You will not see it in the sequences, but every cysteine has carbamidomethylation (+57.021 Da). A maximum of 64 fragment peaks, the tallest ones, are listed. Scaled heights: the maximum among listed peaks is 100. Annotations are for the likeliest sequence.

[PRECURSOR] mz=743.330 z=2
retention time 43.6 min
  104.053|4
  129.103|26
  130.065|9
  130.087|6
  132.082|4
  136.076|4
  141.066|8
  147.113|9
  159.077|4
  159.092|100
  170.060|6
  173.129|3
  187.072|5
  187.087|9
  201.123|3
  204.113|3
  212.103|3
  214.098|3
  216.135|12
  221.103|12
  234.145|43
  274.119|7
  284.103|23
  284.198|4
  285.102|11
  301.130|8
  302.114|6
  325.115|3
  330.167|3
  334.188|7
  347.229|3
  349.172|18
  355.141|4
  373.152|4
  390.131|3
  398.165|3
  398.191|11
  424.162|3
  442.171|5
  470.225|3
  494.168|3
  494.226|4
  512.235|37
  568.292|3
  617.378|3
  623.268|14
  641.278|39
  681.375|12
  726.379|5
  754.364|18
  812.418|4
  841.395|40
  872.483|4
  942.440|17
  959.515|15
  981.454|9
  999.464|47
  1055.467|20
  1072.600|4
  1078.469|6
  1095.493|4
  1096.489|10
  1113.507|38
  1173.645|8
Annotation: 147.113 y1; 234.145 y2; 349.172 y3; 512.235 y4; 641.278 y5; 754.364 y6; 841.395 y7; 942.440 y8; 999.464 y9; 1113.507 y10; 187.072 b2; 373.152 b3; 129.103 y1-H2O; 130.087 y1-NH3; 216.135 y2-H2O; 494.226 y4-H2O; 623.268 y5-H2O; 981.454 y9-H2O; 1095.493 y10-H2O; 1096.489 y10-NH3; 355.141 b3-H2O; 159.077 a2; 173.129 internal SI-CO; 201.123 internal SI; 274.119 internal DW-CO; 301.130 internal WN; 302.114 internal DW; 330.167 internal SIE; 136.076 immonium Y; 159.092 immonium W
Best candidate: ADWNGTSIEYDSK
Certainty: 99%
Close rivals: n/a
Modifications: none
Chemical formula: C64H92N16O25
Monoisotopic mass: 1484.6420 Da
Precursor neutral mass: 1484.645 Da
Residues the ladder does not order: A1-D2
Likely co-fragmented peptide: M(ox)HILGIMNQTISKPNADISK, charge 3, m/z 743.06; its peaks: 285.102 b2; 347.229 y3; 568.292 b5; 681.375 b6; 812.418 b7; 872.483 y8; 959.515 y9; 1072.600 y10; 1173.645 y11

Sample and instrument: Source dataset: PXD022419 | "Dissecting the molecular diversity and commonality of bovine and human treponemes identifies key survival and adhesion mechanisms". Recorded for this sample: organism: Treponema phagedenis; material: cell pellet. Protein cleavage by trypsin. Instrument | Q Exactive.